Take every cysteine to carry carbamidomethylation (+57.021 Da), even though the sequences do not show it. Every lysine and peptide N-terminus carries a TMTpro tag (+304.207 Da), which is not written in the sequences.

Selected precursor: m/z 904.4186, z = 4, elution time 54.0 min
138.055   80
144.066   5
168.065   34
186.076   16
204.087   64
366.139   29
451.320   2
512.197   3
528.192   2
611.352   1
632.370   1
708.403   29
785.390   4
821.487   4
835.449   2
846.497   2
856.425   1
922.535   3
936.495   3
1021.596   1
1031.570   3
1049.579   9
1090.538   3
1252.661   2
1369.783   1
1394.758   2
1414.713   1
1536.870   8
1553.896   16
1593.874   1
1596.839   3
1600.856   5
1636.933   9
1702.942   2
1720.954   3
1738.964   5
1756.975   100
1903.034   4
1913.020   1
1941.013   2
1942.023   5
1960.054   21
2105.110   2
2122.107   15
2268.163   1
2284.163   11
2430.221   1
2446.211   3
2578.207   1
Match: GGNVTLPCK, glycosylated (about 2061 Da of glycan, composition uncertain) (highly likely, 90%)
Precursor neutral mass: 3613.645 Da
Fragment ions: 451.320 y1 | 611.352 y2 | 708.403 y3 | 821.487 y4 | 922.535 y5 | 1021.596 y6 | 632.370 b4 | 846.497 b6 | 138.055 ox HexNAc fragment | 144.066 ox HexNAc fragment | 168.065 ox HexNAc-2H2O | 186.076 ox HexNAc-H2O | 204.087 ox HexNAc | 366.139 ox HexHexNAc | 512.197 ox HexHexNAcFuc | 528.192 ox Hex2HexNAc | 1553.896 Y0 | 1756.975 Y1 | 1903.034 Y1+Fuc | 1960.054 Y2 | 2122.107 Y3 | 2284.163 Y4 | 2446.211 Y5

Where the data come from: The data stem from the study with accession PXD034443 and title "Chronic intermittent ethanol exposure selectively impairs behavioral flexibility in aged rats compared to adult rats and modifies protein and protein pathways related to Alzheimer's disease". The biological source of the sample is Rattus norvegicus. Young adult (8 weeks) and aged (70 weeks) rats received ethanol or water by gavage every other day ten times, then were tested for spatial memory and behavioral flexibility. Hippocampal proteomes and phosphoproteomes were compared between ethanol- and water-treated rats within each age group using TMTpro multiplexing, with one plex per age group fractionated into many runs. Peptides were generated by digestion with trypsin. Instrument | Q Exactive HF.